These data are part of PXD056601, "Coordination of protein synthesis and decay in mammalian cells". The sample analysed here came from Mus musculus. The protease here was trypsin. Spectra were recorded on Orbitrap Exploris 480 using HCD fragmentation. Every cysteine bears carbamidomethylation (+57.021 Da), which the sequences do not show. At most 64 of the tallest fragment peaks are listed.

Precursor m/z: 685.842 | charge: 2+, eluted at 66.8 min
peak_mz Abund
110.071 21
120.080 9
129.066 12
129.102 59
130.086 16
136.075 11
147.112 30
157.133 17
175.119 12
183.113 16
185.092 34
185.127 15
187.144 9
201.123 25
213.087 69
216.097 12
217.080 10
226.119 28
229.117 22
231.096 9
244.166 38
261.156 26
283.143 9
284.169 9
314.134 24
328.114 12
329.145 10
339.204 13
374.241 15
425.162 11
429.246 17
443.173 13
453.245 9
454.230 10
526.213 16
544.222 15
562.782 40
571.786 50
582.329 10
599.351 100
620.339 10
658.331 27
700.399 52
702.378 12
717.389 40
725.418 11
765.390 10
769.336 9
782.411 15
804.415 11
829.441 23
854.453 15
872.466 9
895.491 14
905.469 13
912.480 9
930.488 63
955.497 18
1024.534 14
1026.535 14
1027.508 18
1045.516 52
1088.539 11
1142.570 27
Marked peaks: y_1 at 147.11, y_2 at 261.16, y_3 at 374.24, y_5 at 599.35, y_6 at 700.40, y_7 at 829.44, y_8 at 930.49, y_9 at 1045.52, y_10 at 1142.57, y_10 2+ at 571.79, b_2 at 229.12, y_1-H2O at 129.10, y_1-NH3 at 130.09, y_5-NH3 at 582.33, y_8-H2O at 912.48, y_9-H2O at 1027.51, y_10-H2O 2+ at 562.78, a_2 at 201.12, int DP-CO at 185.09, int DP at 213.09, int DT at 217.08, int PQ at 226.12, int TE at 231.10, int PDT at 314.13, int DPD at 328.11, int PQL at 339.20, int PQLN at 453.25, int PDTET at 544.22
Candidates:
- LDPDTETPQLNK: 99%
Chemical formula: C58H95N15O23 | Explained intensity: 62% | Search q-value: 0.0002 | Source protein: G2 and S phase-expressed protein 1 (Gtse1, Q8R080) | Residues: 414-425 | Taxon: Mus musculus | Neutral mass: 1369.669 Da | Residues the ladder does not order: L1-D2, P8-Q9